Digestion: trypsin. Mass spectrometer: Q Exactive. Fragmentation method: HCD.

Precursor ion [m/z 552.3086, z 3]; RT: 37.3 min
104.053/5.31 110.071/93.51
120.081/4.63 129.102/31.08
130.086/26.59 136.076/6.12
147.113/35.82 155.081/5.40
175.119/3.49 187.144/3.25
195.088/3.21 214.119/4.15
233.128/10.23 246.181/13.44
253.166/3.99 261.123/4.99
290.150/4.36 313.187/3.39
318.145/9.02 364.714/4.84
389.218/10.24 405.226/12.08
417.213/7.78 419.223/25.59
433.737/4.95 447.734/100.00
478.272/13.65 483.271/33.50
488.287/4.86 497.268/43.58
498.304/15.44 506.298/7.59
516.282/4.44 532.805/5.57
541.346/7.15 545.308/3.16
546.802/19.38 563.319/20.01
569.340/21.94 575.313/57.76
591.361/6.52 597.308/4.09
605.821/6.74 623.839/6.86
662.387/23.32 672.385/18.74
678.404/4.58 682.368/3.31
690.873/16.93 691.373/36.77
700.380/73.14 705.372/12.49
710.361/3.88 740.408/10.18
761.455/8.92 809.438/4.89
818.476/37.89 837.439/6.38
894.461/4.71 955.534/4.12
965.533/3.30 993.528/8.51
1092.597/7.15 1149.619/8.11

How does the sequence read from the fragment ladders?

A neutral mass of 1653.904 Da follows from the precursor at m/z 552.3086 with charge 3+.

y series, C-terminal end first, starting from the mass of water plus a proton (19.018):
y1 147.113: +128.095 = K
y2 246.181: +99.068 = V
y4 506.298: +260.117 = maybe L/I + M(+15.99), or P + Y; order not shown
y5 563.319: +57.021 = G
y6 662.387: +99.068 = V
y7 761.455: +99.068 = V
y8 818.476: +57.021 = G
y9 955.534: +137.058 = H
MH+ minus the last y ion: 699.38 = a stretch of undetermined residues

b series, N-terminal residue first, counted from a proton (1.007):
b(n) 498.304: +497.297 = a stretch of undetermined residues
b(n) 569.340: +71.036 = A
b(n) 700.380: +131.040 = M
b(n) 837.439: +137.059 = H
b(n) 894.461: +57.022 = G
b(n) 993.528: +99.067 = V
b(n) 1092.597: +99.069 = V
b(n) 1149.619: +57.022 = G

Together the steps give <497.297>AMHGVVG<260.117>VK, with each open stretch written as its mass.

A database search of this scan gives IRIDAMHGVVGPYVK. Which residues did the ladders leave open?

497.297: IRID, 497.296 by calculation
260.117: PY, 260.116 by calculation
Calculated mass 1653.902 Da; observed 1653.904 Da.

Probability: 99%
Fragment annotation: Imm-M 104.053 | Imm-H 110.071 | y1-18 129.102 | y1-17 130.086 | Imm-Y 136.076 | y1 147.113 | int GP 155.081 | int HG 195.088 | int PY-28 233.128 | y2 246.181 | b2-17 253.166 | int PY 261.123 | int GVVG 313.187 | int GPY 318.145 | int VGPY 417.213 | b7^2+ 419.223 | b8^2+ 447.734 | y9^2+ 478.272 | y4-18 488.287 | b9^2+ 497.268 | b4 498.304 | y4 506.298 | a5 541.346 | b10^2+ 546.802 | y5 563.319 | b5 569.340 | b11^2+ 575.313 | b12^2+ 623.839 | y6 662.387 | a6 672.385 | b6-18 682.368 | b6 700.380 | b13^2+ 705.372 | y7 761.455 | y8 818.476 | b7 837.439 | b8 894.461 | y9 955.534 | a9 965.533 | b9 993.528 | b10 1092.597 | b11 1149.619